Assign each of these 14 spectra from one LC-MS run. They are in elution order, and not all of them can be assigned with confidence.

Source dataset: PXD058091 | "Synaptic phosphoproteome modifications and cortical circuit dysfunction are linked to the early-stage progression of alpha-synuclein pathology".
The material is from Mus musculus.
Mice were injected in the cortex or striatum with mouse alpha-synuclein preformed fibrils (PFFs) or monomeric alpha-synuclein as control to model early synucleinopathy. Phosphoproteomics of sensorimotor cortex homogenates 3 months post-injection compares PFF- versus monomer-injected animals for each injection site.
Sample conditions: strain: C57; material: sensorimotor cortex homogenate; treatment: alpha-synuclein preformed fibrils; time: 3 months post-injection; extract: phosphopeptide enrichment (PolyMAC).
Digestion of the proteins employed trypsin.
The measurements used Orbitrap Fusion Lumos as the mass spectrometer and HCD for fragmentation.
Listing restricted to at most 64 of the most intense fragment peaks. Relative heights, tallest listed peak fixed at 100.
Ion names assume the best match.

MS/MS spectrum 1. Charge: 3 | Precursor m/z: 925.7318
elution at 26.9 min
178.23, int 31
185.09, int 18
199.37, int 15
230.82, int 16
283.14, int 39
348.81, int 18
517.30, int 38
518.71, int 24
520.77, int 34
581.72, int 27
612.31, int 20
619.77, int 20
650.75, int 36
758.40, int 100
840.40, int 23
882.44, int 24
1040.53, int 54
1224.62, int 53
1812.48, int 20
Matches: no peptide assigned

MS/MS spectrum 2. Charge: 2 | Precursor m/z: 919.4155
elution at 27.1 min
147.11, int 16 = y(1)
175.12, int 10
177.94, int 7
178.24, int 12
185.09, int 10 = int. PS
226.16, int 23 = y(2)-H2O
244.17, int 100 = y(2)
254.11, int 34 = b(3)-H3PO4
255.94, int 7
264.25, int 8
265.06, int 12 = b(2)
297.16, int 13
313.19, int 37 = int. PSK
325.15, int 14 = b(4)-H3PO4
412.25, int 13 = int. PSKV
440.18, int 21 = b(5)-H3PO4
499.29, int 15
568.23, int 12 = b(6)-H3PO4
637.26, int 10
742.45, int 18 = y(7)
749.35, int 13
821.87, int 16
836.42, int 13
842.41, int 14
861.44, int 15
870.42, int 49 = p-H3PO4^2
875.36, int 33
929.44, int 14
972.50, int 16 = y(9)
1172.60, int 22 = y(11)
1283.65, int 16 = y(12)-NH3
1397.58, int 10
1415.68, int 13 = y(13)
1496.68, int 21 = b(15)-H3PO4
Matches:
* S(+79.97)PSADQSLDDSPSKVPK [leaning]
* SPS(+79.97)ADQSLDDSPSKVPK [doubtful]
The fragments leave the site open.

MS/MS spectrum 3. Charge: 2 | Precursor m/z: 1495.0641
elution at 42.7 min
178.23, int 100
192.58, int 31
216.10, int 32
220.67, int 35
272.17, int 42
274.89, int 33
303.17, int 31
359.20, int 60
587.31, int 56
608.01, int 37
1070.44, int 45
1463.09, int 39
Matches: none found

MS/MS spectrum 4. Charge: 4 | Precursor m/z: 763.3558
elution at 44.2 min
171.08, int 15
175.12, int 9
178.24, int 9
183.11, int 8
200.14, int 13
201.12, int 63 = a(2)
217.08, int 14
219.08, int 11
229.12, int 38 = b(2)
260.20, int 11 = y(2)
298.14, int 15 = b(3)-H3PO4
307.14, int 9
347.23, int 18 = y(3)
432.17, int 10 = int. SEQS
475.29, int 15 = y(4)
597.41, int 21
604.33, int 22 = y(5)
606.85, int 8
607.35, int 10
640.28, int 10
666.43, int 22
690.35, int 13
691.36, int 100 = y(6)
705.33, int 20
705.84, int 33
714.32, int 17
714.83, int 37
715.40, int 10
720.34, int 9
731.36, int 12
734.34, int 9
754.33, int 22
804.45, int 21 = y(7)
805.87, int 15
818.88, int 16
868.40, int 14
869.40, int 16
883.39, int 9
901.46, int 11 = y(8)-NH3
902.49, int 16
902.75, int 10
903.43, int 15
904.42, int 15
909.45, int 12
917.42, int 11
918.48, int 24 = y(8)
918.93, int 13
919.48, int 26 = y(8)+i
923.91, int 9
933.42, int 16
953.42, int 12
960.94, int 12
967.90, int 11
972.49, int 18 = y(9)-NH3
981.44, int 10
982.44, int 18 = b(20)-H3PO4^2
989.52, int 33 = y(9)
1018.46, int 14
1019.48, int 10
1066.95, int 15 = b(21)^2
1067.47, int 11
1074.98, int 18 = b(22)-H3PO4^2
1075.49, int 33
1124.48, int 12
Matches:
* VES(+79.97)EESGDEEGKKHGGGGIVANLSEQSLK [tentative]
* VESEES(+79.97)GDEEGKKHGGGGIVANLSEQSLK [tentative]
The fragments leave the site open.

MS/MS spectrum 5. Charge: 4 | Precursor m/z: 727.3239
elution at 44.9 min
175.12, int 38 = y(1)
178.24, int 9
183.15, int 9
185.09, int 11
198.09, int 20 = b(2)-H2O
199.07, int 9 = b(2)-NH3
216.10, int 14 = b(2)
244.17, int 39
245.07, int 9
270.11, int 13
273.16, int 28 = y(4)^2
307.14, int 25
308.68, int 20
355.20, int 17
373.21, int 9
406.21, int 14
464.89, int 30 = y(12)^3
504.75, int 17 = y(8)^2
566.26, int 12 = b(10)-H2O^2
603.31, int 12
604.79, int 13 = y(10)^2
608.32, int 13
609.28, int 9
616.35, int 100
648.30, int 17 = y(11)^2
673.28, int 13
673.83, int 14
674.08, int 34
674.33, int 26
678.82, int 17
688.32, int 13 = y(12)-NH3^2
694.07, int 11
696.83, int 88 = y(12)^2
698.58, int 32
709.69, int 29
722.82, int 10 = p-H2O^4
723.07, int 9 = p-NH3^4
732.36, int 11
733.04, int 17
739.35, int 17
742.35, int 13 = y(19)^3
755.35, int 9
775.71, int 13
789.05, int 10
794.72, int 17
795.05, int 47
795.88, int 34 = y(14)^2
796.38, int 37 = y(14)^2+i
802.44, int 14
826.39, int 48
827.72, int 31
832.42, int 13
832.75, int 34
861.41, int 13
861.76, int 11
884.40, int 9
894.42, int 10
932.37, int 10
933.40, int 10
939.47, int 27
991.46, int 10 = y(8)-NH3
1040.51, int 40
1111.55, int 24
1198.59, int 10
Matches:
* QSLGES(+79.97)PRTLS(+79.97)PTPSAEGYQDVRDR [leaning]
* QSLGES(+79.97)PRT(+79.97)LSPTPSAEGYQDVRDR [doubtful]
* QSLGESPRT(+79.97)LS(+79.97)PTPSAEGYQDVRDR [doubtful]
The fragments leave the site open.
Another precursor seems to contribute: AGAGSATLSMAYAGAR (2+, m/z 727.86): y(6) 608.32, y(7) 739.35, y(8) 826.39, y(9) 939.47, y(10) 1040.51, y(11) 1111.55, y(12) 1198.59

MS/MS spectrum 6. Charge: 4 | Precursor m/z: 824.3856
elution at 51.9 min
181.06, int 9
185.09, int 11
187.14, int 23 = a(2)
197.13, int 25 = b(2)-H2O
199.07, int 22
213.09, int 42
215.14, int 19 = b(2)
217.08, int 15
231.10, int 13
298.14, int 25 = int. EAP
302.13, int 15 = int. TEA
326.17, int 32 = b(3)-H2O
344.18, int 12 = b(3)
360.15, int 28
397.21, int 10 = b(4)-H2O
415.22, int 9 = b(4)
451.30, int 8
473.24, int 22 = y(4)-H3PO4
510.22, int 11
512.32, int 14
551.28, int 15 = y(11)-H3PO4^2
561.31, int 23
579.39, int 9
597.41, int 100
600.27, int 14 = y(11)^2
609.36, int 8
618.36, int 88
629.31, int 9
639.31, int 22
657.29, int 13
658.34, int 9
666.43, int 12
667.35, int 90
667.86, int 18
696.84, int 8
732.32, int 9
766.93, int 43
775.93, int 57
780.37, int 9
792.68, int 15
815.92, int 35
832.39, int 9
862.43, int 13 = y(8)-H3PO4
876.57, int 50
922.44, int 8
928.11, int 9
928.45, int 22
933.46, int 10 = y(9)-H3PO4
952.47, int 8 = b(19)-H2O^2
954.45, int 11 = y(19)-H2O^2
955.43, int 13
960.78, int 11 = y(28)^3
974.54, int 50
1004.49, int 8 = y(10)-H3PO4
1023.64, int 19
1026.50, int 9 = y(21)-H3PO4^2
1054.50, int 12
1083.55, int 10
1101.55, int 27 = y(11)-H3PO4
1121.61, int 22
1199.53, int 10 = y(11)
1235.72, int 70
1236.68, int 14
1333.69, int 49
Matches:
* LTEAPSC(+57.02)SVSISHVGPIADSSPAASSSKS(+79.97)QEK [leaning]
* LTEAPSC(+57.02)SVSISHVGPIADSSPAASS(+79.97)SKSQEK [doubtful]
* LTEAPSC(+57.02)SVSISHVGPIADSSPAASSS(+79.97)KSQEK [doubtful]
The fragments leave the site open.

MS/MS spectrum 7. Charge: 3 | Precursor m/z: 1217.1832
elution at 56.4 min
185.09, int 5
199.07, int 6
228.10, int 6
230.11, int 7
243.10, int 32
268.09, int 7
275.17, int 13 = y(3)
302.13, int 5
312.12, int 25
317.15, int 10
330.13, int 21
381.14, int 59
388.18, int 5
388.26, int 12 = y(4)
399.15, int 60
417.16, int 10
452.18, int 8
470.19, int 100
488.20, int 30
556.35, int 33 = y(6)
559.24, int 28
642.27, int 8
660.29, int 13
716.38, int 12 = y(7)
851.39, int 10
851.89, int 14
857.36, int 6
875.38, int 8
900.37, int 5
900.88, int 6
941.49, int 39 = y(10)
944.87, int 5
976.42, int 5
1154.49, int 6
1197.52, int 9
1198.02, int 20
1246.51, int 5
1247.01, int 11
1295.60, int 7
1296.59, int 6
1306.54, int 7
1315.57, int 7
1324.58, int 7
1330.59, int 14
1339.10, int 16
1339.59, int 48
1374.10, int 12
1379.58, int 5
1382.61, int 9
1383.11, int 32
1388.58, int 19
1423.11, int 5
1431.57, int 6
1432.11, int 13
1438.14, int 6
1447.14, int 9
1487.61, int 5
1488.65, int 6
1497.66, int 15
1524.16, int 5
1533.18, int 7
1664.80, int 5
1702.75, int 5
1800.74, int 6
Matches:
* AESSAATQS(+79.97)PSVSSSSSGAEPSALGGGGGS(+79.97)PGAC(+57.02)PALGAK [doubtful]
* AESS(+79.97)AATQSPSVSSSSSGAEPSALGGGGGS(+79.97)PGAC(+57.02)PALGAK [doubtful]
* AESSAAT(+79.97)QSPSVSSSSSGAEPSALGGGGGS(+79.97)PGAC(+57.02)PALGAK [doubtful]
* AES(+79.97)SAATQSPSVSSSSSGAEPSALGGGGGS(+79.97)PGAC(+57.02)PALGAK [doubtful]
The fragments leave the site open.

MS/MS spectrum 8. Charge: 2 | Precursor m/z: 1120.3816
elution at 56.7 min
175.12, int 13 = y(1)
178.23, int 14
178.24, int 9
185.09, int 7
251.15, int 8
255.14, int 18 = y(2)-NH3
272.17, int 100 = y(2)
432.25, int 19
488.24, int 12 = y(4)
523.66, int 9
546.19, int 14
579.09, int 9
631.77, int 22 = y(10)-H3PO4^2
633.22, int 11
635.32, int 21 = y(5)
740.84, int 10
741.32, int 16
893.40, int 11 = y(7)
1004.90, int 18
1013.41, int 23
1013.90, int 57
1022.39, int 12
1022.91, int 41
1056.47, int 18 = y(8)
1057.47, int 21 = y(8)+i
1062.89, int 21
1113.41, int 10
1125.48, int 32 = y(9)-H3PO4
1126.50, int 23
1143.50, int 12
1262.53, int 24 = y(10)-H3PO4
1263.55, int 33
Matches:
* ES(+79.97)YSDSMHS(+79.97)YEEFSEPR [doubtful]
* ESYS(+79.97)DSMHS(+79.97)YEEFSEPR [doubtful]
* ESYSDS(+79.97)MHS(+79.97)YEEFSEPR [doubtful]
* ESY(+79.97)SDSMHS(+79.97)YEEFSEPR [doubtful]
The fragments leave the site open.

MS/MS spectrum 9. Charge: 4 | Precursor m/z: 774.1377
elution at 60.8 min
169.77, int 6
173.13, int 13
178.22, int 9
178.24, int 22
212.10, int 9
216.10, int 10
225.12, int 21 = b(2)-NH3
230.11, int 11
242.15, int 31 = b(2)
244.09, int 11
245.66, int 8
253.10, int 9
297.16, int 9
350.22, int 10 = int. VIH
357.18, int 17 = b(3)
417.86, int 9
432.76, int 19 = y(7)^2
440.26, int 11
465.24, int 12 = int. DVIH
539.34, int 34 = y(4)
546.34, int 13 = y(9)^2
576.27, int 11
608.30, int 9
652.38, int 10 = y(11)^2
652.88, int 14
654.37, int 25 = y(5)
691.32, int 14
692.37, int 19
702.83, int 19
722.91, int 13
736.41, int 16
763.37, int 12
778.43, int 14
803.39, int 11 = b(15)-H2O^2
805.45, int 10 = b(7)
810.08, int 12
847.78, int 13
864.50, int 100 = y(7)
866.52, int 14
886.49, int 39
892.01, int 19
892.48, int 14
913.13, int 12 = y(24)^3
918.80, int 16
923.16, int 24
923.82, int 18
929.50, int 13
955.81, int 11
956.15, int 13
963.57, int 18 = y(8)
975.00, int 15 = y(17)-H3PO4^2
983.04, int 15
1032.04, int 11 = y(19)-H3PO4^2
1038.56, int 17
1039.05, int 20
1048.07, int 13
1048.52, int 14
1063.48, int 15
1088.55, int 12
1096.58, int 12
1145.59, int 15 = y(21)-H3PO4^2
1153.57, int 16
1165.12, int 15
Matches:
* LQDVIHVQGGS(+79.97)PLQAS(+79.97)PDKVPLDVHRK [fairly confident]
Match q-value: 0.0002

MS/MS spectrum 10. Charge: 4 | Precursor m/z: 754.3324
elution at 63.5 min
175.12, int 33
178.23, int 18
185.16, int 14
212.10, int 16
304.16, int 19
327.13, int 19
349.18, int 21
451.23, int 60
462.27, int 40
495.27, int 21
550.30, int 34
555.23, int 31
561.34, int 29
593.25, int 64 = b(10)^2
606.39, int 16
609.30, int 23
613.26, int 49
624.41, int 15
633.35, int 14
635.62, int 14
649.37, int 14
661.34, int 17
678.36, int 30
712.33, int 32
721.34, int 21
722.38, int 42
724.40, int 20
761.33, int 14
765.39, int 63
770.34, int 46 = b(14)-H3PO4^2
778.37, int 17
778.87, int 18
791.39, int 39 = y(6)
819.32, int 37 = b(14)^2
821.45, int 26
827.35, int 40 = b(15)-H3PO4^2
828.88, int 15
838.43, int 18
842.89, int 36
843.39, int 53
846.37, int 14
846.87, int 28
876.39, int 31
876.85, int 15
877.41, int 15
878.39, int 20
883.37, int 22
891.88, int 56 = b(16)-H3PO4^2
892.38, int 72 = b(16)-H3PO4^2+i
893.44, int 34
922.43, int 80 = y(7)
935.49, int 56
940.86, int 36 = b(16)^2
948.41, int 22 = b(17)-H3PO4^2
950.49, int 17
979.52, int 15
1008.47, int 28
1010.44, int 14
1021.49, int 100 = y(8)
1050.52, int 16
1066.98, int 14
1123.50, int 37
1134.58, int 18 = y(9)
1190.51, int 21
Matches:
* SRSLS(+79.97)PGRS(+79.97)PSSYDNEIVMMNHVYK [doubtful]
* S(+79.97)RSLS(+79.97)PGRSPSSYDNEIVMMNHVYK [doubtful]
* SRS(+79.97)LS(+79.97)PGRSPSSYDNEIVMMNHVYK [doubtful]
* SRSLS(+79.97)PGRSPS(+79.97)SYDNEIVMMNHVYK [doubtful]
The fragments leave the site open.

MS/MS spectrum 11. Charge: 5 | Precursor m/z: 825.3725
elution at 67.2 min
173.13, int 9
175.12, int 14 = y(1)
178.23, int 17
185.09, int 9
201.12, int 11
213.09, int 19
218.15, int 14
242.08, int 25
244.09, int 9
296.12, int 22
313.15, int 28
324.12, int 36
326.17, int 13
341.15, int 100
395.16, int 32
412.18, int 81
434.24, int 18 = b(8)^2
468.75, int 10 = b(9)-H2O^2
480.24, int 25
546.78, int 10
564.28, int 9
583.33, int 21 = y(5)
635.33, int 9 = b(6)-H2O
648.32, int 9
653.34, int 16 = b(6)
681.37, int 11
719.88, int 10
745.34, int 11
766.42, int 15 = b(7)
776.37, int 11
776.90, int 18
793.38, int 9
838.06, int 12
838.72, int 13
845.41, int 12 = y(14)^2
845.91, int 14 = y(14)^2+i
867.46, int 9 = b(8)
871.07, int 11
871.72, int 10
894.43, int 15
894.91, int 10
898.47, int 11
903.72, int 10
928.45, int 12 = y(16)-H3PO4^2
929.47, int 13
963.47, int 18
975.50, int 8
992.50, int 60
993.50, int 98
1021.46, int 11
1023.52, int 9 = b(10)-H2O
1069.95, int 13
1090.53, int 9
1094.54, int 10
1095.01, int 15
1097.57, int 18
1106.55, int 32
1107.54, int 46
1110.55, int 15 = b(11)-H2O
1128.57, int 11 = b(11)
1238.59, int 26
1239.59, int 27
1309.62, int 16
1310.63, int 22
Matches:
* RPPSQSLTSSSLSSPDIFDS(+79.97)PS(+79.97)PEEDKEEHISLAHR [doubtful]
* RPPSQSLTSSSLSS(+79.97)PDIFDSPS(+79.97)PEEDKEEHISLAHR [doubtful]
* RPPSQSLTS(+79.97)SSLSSPDIFDSPS(+79.97)PEEDKEEHISLAHR [doubtful]
The fragments leave the site open.

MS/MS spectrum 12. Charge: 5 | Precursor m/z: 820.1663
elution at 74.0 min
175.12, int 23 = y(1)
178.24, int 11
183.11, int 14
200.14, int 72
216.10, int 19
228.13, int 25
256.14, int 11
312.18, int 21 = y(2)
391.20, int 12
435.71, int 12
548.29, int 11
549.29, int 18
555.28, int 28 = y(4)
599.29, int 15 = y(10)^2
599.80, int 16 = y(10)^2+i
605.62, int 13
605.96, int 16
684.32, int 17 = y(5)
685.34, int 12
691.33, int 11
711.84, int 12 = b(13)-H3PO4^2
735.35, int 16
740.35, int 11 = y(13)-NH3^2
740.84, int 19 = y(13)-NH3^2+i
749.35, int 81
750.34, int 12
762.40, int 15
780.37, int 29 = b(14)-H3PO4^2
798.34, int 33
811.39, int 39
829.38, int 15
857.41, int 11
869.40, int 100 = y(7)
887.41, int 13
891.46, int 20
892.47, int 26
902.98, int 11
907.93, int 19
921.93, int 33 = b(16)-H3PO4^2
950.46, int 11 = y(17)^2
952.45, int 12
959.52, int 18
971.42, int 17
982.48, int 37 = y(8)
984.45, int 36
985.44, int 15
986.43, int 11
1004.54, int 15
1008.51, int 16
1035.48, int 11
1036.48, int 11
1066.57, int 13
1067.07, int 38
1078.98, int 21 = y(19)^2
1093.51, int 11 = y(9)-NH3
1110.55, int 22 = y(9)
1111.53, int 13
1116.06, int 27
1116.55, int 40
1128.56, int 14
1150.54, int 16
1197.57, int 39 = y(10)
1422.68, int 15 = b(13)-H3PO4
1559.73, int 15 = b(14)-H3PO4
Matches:
* S(+79.97)ASQDRLEDVTTHHPWPC(+57.02)STSQDALSQLGQEGWHR [tentative]
* SAS(+79.97)QDRLEDVTTHHPWPC(+57.02)STSQDALSQLGQEGWHR [doubtful]
The fragments leave the site open.

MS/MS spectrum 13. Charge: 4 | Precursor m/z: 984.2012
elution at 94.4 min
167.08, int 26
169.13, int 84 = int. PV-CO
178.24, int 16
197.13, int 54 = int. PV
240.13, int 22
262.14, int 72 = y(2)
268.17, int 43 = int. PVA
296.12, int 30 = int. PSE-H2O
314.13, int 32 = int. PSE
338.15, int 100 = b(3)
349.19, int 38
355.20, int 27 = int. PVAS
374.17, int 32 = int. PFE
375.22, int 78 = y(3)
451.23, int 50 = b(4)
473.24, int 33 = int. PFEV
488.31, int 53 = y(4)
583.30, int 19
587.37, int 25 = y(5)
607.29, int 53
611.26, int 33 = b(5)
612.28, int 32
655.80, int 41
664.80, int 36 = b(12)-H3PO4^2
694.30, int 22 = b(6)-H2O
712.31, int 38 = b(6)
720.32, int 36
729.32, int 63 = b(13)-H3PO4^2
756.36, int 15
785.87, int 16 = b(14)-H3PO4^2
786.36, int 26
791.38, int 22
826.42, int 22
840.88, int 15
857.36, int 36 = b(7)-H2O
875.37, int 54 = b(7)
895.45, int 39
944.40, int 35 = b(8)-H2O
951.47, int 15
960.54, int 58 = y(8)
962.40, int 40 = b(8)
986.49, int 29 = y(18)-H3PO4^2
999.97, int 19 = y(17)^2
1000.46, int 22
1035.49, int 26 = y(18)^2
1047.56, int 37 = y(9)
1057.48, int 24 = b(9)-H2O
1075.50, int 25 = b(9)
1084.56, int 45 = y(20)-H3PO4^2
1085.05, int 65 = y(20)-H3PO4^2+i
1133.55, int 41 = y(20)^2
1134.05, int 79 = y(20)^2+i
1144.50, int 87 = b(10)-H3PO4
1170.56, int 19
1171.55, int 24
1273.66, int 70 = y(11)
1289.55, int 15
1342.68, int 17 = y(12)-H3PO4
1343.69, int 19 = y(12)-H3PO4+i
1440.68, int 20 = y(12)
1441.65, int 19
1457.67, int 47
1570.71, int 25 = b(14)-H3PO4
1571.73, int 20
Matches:
* AEHIC(+57.02)TYSLS(+79.97)PSELPVASVEKDS(+79.97)PESPFEVIIDK [leaning]
* AEHIC(+57.02)TYSLSPS(+79.97)ELPVASVEKDS(+79.97)PESPFEVIIDK [doubtful]
* AEHIC(+57.02)TYSLS(+79.97)PSELPVAS(+79.97)VEKDSPESPFEVIIDK [doubtful]
The fragments leave the site open.

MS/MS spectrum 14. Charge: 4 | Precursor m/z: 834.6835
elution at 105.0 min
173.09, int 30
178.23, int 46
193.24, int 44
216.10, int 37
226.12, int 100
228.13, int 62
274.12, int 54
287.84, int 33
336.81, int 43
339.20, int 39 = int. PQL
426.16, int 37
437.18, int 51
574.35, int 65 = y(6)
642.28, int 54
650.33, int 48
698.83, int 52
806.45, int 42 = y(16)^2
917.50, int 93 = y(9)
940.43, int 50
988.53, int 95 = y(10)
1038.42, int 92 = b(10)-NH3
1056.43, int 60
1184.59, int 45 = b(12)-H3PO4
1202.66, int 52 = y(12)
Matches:
* RLSNVSSSGS(+79.97)INLLESPQLATLAEDVTAALAK [doubtful]
* RLSNVSSS(+79.97)GSINLLESPQLATLAEDVTAALAK [doubtful]
* RLSNVSS(+79.97)SGSINLLESPQLATLAEDVTAALAK [doubtful]
* RLSNVS(+79.97)SSGSINLLESPQLATLAEDVTAALAK [doubtful]
The fragments leave the site open.